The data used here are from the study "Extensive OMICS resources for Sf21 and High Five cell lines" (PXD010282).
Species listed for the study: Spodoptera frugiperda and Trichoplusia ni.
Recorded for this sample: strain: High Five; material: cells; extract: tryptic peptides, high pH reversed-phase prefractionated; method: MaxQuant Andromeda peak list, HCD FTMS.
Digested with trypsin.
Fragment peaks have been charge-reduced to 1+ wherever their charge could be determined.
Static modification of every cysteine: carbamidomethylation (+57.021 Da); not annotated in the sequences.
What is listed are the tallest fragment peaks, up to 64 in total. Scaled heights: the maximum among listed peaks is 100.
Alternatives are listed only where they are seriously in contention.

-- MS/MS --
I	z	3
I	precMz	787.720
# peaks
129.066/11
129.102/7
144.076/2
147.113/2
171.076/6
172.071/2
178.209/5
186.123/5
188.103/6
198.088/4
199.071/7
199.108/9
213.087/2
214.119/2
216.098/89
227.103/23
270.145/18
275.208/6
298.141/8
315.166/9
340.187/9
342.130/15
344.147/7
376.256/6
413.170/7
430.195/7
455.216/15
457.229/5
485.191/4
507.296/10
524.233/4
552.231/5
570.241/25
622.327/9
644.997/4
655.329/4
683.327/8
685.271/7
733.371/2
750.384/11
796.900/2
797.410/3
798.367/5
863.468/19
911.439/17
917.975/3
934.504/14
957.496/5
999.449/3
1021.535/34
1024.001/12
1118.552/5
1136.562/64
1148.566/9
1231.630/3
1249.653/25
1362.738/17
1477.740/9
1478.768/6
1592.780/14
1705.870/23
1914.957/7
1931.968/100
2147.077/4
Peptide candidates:
1) TNVDPELDDLLDSALQDMTKK (0.99)
Chemical formula: C99H165N25O39S
Intensity explained: 82%
Bonds covered: 17 of 20
Protein: Peroxin-19 (LOC113502380, A0A7E5WH76)
Position in protein: 10-30
Ion assignments: 1931.968 y17; 216.098 b2; 1136.562 y10; 1021.535 y9; 1249.653 y11; 570.241 PELDD internal; 227.103 PE internal; 1705.870 y15; 863.468 y7; 1362.738 y12; 455.216 DPEL internal; 342.130 DPE internal; 934.504 y8; 1592.780 y14; 1024.001 y18(2+); 750.384 y6; 507.296 y4; 199.108 PE-28 internal; 315.166 b3; 622.327 y5; 340.187 PEL internal; 683.327 PELDDL internal; 298.141 b3-17; 344.147 LDD internal; 1914.957 y17-17; 430.195 b4; 199.071 b2-17; 413.170 b4-17; 129.102 y1-18; 188.103 a2; 376.256 y3; 275.208 y2; 1118.552 y10-18; 457.229 LDDL internal; 186.123 NV-28 internal; 198.088 b2-18; 1231.630 y11-18; 147.113 y1; 796.900 y14(2+); 214.119 NV internal; 213.087 DP internal